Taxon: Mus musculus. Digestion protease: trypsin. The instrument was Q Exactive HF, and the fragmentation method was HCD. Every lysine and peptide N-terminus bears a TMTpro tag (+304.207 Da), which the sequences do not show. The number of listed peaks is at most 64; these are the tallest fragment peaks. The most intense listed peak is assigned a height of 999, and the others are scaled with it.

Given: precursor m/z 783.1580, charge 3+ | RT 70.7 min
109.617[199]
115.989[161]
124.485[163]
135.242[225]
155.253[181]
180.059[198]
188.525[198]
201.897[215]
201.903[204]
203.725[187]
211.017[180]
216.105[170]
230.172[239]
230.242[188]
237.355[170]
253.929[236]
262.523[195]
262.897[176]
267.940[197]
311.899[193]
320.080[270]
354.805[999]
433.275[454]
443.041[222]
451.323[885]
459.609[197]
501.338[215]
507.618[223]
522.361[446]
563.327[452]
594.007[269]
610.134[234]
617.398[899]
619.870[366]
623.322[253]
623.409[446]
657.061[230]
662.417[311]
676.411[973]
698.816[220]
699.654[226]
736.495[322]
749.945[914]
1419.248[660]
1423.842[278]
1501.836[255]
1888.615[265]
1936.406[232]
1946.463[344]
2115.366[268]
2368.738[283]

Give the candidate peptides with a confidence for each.
GESKDLLFILTAK, very high

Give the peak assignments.
y1+ = 451.323, y2+ = 522.361, b5++ = 563.327, b6++ = 619.870, y3+ = 623.409, b7++ = 676.411, y4+ = 736.495, b8++ = 749.945

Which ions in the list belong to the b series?
b5, b6, b7 and b8.

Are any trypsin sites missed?
The sequence shows 1: after K4.

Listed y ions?
y1, y2, y3 and y4.